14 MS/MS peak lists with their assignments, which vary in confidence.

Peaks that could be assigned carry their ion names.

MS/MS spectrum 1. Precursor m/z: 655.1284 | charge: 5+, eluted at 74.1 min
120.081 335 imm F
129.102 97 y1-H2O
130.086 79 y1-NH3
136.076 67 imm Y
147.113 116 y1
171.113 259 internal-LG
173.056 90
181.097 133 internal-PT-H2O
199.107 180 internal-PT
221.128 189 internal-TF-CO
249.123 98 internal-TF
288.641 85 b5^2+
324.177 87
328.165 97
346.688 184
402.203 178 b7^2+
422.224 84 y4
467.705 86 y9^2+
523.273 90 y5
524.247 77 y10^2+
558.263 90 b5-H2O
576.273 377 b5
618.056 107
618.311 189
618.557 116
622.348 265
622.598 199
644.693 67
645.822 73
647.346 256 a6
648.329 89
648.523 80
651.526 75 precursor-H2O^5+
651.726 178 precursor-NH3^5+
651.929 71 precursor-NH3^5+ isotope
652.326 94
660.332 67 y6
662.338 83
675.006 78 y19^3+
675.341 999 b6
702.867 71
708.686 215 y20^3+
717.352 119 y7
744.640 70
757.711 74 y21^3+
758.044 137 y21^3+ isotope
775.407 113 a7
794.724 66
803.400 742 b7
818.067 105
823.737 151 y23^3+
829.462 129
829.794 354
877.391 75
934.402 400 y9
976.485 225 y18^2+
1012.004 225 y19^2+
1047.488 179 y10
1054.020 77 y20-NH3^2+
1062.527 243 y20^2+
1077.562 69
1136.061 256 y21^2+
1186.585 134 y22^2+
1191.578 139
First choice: [Carbamidomethyl]-SSRTSVQPTFTASQYRALSVLGC[Carbamidomethyl]GHTSSTK - moderate

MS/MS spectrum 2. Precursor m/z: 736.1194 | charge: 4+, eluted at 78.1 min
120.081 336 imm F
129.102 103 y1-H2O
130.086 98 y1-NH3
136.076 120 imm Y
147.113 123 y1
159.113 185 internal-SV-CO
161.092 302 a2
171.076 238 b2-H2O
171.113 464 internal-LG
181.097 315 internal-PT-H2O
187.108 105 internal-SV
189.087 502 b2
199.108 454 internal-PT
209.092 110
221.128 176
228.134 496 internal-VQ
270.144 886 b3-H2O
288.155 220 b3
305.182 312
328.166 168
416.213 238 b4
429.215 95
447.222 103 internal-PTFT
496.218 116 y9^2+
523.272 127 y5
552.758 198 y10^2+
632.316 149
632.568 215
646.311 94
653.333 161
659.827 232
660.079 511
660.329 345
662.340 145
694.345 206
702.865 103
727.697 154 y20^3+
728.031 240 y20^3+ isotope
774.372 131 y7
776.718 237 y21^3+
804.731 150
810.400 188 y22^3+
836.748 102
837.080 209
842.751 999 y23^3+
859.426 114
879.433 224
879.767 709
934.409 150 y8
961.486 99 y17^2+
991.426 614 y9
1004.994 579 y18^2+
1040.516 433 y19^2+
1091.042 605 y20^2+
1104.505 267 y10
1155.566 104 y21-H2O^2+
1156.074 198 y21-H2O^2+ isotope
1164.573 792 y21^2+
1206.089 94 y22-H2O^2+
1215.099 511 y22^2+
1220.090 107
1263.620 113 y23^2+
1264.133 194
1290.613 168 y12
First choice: TSVQPTFTASQYRALSVLGC[Carbamidomethyl]GH[Carbamidomethyl]TSSTK - moderate

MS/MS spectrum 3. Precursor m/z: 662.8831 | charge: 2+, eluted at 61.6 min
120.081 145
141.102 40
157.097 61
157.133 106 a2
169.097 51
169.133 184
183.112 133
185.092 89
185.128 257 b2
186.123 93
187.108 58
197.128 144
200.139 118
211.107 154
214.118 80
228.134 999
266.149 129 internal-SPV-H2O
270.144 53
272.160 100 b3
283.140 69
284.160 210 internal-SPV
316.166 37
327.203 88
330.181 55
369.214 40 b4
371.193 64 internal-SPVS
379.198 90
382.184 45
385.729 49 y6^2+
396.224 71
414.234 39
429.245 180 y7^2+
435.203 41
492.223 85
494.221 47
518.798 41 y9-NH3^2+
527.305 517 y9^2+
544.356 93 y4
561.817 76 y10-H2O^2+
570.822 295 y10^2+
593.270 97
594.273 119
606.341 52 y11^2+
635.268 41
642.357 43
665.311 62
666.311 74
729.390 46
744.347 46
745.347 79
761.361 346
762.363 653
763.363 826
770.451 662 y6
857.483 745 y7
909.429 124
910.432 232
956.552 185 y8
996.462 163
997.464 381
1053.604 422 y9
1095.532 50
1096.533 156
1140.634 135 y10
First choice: LASPVSPELRQK - very strong
Monoisotopic mass: 1323.7510 Da | Mass error: +0.5 ppm | Matched intensity: 40% | Peptide ends: one end was not made by the enzyme

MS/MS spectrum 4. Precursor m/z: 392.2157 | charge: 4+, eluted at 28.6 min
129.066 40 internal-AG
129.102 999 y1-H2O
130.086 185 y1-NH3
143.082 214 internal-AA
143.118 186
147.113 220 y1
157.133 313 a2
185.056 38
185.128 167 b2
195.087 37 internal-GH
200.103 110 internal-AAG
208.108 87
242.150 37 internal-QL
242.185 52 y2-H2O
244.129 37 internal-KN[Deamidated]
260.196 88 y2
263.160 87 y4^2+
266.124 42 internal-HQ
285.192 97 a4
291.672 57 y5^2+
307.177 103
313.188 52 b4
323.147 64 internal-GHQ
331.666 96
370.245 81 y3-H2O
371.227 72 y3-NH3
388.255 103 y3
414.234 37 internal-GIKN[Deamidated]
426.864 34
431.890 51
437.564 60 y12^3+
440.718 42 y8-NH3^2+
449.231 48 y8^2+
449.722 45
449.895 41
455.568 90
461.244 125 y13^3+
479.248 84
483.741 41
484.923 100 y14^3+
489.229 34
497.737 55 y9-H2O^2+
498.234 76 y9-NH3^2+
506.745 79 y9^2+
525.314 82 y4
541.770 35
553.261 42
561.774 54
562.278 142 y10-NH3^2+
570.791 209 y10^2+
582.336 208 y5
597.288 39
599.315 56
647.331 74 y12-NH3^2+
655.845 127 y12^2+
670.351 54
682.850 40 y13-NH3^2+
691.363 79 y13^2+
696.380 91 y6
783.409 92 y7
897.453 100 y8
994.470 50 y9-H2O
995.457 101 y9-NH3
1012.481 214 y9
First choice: IAAGIKN[Deamidated]NSNGHQLK - strong; alternatively IAAGIKNN[Deamidated]SNGHQLK - very weak
Monoisotopic mass: 1564.8322 Da | Mass error: +1.0 ppm | Matched intensity: 82%

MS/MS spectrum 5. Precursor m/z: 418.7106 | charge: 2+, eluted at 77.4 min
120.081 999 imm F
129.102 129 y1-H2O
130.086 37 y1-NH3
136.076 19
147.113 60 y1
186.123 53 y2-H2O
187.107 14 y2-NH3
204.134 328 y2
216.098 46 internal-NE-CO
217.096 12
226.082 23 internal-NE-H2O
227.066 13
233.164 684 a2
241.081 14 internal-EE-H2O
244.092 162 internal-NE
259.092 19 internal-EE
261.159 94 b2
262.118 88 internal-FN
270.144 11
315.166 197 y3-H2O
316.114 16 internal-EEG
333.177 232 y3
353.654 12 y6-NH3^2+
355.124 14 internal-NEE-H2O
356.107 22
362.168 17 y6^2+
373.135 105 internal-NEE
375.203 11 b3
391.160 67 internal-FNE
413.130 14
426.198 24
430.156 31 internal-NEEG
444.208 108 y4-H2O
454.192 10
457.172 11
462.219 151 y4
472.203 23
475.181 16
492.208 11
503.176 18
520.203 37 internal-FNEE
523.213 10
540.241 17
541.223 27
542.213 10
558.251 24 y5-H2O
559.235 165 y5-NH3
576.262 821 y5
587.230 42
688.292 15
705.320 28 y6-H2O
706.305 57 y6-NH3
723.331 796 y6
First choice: LFNEEGK - very strong
Monoisotopic mass: 835.4076 Da | Mass error: -1.1 ppm | Matched intensity: 95% | Peptide ends: one end was not made by the enzyme

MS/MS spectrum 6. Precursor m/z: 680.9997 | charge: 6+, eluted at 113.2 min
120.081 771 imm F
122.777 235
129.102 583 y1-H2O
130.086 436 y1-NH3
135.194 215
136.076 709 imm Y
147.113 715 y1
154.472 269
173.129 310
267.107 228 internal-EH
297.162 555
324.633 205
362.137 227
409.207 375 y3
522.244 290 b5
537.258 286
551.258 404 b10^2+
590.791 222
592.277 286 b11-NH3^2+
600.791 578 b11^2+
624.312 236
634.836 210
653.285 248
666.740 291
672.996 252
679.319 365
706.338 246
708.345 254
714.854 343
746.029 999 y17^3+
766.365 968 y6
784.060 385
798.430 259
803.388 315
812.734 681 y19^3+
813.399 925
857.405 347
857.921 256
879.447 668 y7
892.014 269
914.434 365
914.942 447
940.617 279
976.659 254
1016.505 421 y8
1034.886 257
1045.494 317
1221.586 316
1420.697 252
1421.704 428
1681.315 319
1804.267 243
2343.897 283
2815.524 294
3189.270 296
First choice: VNHNGVVDEHVLNDTSINAERYLYFYHIIEDFDK selected as M+2 - moderate; alternatively VNHNGVVDEHVLN[Deamidated]DTSINAERYLYFYHIIEDFDK selected as M+1 - very weak

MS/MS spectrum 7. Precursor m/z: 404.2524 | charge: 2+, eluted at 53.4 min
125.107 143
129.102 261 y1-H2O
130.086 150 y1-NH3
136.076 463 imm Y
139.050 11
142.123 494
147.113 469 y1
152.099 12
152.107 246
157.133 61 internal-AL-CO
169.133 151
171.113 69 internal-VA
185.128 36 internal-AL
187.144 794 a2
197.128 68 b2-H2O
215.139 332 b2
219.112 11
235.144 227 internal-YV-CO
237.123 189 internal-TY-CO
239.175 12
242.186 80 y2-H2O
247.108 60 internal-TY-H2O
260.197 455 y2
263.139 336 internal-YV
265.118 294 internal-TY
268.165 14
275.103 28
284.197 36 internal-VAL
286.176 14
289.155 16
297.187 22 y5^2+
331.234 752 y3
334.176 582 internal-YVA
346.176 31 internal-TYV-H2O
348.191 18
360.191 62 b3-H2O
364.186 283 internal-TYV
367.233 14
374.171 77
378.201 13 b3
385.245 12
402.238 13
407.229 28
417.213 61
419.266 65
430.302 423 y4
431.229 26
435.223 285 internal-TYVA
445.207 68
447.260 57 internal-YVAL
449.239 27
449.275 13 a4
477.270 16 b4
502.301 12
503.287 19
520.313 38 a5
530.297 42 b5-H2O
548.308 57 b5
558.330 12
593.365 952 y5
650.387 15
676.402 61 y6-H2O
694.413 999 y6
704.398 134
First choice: LTYVALK - very strong
Monoisotopic mass: 806.4902 Da | Mass error: +0.1 ppm | Matched intensity: 84%

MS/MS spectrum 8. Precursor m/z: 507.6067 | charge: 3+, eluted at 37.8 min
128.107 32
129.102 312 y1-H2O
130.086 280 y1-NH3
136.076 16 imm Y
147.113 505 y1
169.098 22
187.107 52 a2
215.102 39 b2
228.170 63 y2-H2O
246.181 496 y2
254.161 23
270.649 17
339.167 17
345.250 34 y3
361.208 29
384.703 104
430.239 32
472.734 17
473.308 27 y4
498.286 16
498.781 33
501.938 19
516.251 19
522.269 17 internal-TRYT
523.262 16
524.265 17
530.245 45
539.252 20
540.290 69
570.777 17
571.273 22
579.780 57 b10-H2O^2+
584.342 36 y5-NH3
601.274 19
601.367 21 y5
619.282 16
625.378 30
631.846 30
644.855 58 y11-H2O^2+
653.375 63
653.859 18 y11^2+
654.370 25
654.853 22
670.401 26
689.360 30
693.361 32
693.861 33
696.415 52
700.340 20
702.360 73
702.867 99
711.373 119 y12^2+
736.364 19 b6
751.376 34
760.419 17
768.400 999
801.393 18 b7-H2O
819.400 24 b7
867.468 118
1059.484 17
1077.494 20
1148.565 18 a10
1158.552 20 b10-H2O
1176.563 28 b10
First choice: VDTRYTT[Dehydrated]TQQVVK - very weak; alternatively VDTRYT[Dehydrated]TTQQVVK - very weak; alternatively VDT[Dehydrated]RYTTTQQVVK - very weak; alternatively VDTRYTTT[Dehydrated]QQVVK - very weak

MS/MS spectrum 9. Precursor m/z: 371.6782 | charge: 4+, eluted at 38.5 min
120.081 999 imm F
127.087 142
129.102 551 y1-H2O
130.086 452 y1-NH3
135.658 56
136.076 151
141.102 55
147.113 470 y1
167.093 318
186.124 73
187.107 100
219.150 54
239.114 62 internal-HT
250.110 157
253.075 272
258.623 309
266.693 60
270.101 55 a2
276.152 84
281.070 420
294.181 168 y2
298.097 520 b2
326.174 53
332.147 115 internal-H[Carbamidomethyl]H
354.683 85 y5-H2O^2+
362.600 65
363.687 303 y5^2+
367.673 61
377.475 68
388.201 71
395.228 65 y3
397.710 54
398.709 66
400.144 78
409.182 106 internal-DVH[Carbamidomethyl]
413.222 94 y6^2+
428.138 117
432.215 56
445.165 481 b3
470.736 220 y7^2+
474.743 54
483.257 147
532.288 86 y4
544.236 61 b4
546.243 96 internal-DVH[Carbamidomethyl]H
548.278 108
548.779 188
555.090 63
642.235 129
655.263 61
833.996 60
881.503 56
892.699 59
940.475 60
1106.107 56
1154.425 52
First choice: C[Carbamidomethyl]HFVDVH[Carbamidomethyl]HTFK - moderate

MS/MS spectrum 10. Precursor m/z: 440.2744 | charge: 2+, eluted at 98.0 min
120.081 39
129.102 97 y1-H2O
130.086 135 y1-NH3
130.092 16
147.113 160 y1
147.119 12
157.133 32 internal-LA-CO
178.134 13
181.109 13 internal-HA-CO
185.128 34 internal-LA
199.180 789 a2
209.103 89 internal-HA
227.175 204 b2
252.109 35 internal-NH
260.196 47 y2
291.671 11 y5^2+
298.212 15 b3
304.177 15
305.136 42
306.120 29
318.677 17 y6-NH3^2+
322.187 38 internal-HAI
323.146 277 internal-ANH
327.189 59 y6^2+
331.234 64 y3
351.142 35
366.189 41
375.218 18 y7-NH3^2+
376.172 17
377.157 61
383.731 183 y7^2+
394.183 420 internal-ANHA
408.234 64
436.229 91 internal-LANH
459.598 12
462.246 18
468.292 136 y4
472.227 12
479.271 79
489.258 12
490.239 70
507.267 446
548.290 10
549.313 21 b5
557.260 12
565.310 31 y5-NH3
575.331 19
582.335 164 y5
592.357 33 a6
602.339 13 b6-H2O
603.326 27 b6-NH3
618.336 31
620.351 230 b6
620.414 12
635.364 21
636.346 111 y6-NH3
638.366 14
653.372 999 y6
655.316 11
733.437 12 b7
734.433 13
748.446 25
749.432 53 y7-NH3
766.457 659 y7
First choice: ILANHAIK - very strong
Monoisotopic mass: 878.5338 Da | Mass error: +0.5 ppm | Matched intensity: 82% | Peptide ends: one end was not made by the enzyme

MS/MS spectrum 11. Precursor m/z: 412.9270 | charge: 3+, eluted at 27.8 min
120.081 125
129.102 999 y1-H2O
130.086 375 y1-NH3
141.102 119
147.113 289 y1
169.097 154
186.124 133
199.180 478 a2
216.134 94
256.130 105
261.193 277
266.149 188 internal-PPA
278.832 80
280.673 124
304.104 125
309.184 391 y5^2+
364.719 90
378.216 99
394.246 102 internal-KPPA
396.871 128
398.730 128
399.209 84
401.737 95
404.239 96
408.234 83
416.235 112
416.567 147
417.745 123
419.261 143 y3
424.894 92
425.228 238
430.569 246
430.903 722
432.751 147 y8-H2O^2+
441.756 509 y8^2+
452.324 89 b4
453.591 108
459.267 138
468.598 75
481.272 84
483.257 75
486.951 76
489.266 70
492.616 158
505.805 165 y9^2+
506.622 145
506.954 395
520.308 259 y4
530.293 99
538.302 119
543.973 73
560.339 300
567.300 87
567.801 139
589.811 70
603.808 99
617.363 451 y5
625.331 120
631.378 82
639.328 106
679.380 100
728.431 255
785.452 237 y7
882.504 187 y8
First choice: LIKPPAPTSK[Carbamidomethyl]K - moderate

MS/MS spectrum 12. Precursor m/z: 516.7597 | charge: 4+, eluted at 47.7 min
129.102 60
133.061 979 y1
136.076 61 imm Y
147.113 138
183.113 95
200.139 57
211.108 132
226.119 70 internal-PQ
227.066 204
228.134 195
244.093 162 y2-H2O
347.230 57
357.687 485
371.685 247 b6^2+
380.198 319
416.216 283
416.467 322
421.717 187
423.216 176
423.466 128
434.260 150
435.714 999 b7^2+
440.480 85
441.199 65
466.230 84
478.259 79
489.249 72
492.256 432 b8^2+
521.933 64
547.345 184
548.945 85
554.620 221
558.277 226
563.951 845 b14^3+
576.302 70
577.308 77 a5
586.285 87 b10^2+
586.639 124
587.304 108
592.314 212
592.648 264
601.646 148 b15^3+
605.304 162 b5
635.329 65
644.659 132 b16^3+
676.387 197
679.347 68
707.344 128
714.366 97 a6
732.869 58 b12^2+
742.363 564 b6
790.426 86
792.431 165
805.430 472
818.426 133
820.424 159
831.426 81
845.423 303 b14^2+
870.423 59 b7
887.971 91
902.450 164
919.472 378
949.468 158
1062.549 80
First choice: ADRVYHQLMGHRPQLEN - very strong
Monoisotopic mass: 2063.0119 Da | Mass error: -1.1 ppm | Matched intensity: 43% | Peptide ends: one end was not made by the enzyme

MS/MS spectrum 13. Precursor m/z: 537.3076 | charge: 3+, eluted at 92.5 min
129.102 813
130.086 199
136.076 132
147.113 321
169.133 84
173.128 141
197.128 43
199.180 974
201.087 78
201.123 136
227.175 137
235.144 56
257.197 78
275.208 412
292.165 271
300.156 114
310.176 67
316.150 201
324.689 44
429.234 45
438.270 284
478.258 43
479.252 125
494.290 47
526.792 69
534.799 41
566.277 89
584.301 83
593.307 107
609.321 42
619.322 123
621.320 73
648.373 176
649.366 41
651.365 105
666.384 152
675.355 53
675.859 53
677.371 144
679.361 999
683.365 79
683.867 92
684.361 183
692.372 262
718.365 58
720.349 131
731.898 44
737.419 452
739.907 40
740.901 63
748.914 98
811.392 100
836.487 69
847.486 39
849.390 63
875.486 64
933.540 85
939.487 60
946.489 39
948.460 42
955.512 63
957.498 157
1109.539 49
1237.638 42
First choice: no peptide assigned

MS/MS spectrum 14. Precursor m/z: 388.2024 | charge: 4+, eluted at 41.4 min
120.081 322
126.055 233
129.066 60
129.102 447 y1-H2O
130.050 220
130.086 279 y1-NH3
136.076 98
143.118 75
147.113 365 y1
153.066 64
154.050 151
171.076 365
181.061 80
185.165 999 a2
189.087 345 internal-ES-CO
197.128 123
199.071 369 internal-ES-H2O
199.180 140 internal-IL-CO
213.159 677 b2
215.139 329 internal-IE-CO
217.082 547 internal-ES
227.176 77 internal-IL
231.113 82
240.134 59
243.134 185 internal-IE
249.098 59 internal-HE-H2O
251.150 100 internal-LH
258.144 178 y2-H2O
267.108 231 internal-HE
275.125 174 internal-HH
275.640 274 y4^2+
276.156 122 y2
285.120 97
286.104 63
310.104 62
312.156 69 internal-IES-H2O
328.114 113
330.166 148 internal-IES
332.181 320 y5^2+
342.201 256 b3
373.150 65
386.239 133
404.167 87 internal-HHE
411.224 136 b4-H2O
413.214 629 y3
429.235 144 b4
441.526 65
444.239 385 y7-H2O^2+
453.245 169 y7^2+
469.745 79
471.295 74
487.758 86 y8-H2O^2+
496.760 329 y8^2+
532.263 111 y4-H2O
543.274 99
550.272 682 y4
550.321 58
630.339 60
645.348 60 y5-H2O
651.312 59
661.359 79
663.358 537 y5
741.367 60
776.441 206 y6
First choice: VIESESEILHHEK - very strong
Monoisotopic mass: 1548.7784 Da | Mass error: +1.4 ppm | Matched intensity: 77% | Peptide ends: one end was not made by the enzyme

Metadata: Proteolytic enzyme: trypsin. For these measurements the instrument was Orbitrap Exploris 480 and fragmentation was done by HCD.